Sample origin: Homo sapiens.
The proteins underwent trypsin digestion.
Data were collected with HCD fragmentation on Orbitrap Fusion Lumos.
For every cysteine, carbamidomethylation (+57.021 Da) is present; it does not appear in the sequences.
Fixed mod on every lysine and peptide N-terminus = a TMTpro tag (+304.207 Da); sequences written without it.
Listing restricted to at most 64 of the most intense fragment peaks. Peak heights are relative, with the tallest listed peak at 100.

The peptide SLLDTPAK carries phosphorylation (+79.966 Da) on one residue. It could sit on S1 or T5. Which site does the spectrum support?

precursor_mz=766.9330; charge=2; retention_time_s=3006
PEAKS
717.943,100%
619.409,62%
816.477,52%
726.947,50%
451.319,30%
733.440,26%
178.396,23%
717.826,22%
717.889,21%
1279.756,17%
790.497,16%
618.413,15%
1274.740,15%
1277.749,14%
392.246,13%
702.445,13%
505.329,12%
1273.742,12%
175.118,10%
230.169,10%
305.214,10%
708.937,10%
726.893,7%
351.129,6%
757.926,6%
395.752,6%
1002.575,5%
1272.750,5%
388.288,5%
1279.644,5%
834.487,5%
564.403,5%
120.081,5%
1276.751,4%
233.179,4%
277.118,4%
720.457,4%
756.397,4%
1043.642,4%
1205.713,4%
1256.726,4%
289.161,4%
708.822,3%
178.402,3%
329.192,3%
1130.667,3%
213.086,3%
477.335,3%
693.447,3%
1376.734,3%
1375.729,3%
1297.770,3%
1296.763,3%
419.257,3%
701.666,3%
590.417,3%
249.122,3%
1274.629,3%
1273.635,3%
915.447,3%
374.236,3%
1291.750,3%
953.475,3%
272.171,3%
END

Modification site T5, peptide SLLDT(+79.97)PAK. Localization to T5 is in line with b1 at 392.246, b3 at 618.413 and b4 at 733.440; localization to S1 is not.

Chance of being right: 99%
Identified fragments: 451.319 = y1 +K; 619.409 = y3 +PA; 915.447 = y5 +DT(+79.97); 392.246 = b1 +S; 505.329 = b2 +L; 618.413 = b3 +L; 733.440 = b4 +D; 702.445 = y4-H3PO4; 1043.642 = y7-H3PO4; 816.477 = b5-H3PO4; 477.335 = a2; 590.417 = a3; 717.943 = precursor-H3PO4^2; 757.926 = precursor-H2O^2; 305.214 = tag ion